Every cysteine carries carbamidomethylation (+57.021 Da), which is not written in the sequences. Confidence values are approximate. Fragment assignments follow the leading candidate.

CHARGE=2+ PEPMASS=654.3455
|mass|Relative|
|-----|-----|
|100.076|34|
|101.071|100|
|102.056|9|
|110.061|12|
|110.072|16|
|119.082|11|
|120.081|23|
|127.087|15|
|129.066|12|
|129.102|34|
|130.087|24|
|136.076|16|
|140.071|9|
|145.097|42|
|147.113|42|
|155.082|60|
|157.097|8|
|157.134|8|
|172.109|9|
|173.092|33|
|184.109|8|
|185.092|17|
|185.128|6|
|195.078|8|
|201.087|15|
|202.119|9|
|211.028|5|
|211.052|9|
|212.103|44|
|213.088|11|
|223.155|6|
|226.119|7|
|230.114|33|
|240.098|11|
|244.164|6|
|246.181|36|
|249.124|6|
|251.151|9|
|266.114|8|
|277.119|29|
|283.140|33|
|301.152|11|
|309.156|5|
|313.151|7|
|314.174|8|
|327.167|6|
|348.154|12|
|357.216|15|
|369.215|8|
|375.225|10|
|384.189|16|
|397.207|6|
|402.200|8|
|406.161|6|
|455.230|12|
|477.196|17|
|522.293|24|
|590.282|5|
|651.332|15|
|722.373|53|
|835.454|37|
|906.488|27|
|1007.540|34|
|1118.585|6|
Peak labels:
147.113 y1
246.181 y2
375.225 y3
522.293 y4
651.332 y5
722.373 y6
835.454 y7
906.488 y8
1007.540 y9
173.092 b2
301.152 b3
402.200 b4
129.102 y1-H2O
130.087 y1-NH3
357.216 y3-H2O
1118.585 y10-NH3
155.082 b2-H2O
283.140 b3-H2O
384.189 b4-H2O
455.230 b5-H2O
145.097 a2
157.134 internal-AI-CO
185.128 internal-AI
201.087 internal-AE
202.119 internal-TQ-CO
212.103 internal-TQ-H2O
230.114 internal-TQ
249.124 internal-EF-CO
277.119 internal-EF
314.174 internal-IAE
348.154 internal-AEF
406.161 internal-EFE
477.196 internal-AEFE
101.071 immonium Q
102.056 immonium E
120.081 immonium F
Peptide: ATQTAIAEFEVK
Estimated probability: 0.99
Not ruled out: none found
PTMs: none
Error: -0.3 ppm
Intensity explained: 76%
Bonds covered: 10 of 11
From protein: Large ribosomal subunit protein bL9 (rplI, Q0K9E8)
Location: 39-50
Species: Cupriavidus necator
Observed mass: 1306.676 Da
Residues the ladder does not order: A1-T2

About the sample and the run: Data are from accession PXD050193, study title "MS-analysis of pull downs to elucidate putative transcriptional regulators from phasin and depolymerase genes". The material is from Cupriavidus necator H16. Experimental condition: strain: Re2058/pCB113 (derived from H16); material: promoter pull-down eluate from crude protein extract; medium: mineral salts medium with canola oil and urea; treatment: promoter DNA pull-down. Cleavage enzyme: trypsin. The data come from Q Exactive HF. Fragments with a clear isotope pattern were recalculated as singly charged ions.